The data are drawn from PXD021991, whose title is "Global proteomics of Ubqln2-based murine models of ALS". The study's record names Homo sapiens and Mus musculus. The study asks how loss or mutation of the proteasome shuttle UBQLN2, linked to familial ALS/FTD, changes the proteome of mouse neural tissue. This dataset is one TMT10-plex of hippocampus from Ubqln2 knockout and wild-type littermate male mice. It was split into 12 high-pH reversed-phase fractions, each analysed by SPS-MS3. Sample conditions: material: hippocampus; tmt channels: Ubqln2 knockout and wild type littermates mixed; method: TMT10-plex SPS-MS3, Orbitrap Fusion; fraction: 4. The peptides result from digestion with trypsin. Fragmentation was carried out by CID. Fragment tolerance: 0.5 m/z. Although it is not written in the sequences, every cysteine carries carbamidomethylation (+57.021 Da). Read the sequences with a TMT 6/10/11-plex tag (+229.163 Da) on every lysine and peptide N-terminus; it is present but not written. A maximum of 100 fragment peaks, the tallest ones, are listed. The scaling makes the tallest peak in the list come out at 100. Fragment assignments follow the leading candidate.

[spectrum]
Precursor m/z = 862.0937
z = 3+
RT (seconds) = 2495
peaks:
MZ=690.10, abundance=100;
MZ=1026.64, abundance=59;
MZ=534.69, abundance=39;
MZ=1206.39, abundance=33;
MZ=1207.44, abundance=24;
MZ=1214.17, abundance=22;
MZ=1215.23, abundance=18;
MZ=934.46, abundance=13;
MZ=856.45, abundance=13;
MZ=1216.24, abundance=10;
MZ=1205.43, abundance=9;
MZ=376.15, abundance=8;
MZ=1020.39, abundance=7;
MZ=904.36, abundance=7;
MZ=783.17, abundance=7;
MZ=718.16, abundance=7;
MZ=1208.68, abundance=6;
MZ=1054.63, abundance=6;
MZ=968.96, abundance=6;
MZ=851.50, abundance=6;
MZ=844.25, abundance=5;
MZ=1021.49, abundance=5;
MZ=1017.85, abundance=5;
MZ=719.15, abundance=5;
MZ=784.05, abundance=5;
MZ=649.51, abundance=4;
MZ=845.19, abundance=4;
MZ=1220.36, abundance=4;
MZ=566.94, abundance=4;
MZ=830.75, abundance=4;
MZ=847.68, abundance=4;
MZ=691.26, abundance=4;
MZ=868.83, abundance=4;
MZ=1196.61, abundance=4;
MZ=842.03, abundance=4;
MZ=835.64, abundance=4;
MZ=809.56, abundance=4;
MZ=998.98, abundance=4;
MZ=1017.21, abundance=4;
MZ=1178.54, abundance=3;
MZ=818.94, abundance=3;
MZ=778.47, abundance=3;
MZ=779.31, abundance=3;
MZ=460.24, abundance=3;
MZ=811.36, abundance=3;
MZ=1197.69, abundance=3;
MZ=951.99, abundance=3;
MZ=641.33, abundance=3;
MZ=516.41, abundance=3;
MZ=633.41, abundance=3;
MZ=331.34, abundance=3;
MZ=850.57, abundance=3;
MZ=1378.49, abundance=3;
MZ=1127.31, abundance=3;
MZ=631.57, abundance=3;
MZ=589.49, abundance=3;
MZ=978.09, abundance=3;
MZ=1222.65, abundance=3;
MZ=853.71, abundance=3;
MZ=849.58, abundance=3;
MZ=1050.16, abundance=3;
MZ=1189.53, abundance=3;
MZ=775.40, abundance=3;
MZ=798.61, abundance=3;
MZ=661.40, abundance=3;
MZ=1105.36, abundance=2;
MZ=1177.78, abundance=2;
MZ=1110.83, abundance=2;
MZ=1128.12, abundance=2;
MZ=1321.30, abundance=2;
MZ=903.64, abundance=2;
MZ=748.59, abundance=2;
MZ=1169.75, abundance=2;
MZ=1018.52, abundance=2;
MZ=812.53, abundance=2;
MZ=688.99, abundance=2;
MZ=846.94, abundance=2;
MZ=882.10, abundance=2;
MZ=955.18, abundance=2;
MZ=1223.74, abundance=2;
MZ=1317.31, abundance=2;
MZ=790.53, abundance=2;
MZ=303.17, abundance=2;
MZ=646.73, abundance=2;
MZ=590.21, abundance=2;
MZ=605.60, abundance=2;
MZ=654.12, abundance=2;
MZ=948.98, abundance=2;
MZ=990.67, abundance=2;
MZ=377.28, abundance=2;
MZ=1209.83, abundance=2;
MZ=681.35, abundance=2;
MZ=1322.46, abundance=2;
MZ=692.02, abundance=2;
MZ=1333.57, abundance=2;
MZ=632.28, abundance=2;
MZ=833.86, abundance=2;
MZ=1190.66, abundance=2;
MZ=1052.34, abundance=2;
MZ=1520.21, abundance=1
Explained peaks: {"376.15": "y1 +K", "1020.39": "y8", "1206.39": "y10 +GE", "661.40": "y11^2 +D", "934.46": "y14^2 +GKM", "775.40": "b5", "1378.49": "b8 +KMD", "690.10": "b8^2", "811.36": "b11^2 +GEG", "856.45": "precursor-H2O^3", "377.28": "y1 iso1", "1021.49": "y8 iso1", "1207.44": "y10 iso1"}
Leading candidate: TEEEGKMDGEGNAEDGTK
How sure: 99%
Formula: C97[13C]12H177N24[15N]3O42S; Precursor mass error: +0.5 ppm; Matched intensity: 35%; Protein: Sodium channel regulatory subunit beta-2 (Scn2b, Q56A07); Location: 198-215; Organism: Mus musculus; Observed mass: 2583.259 Da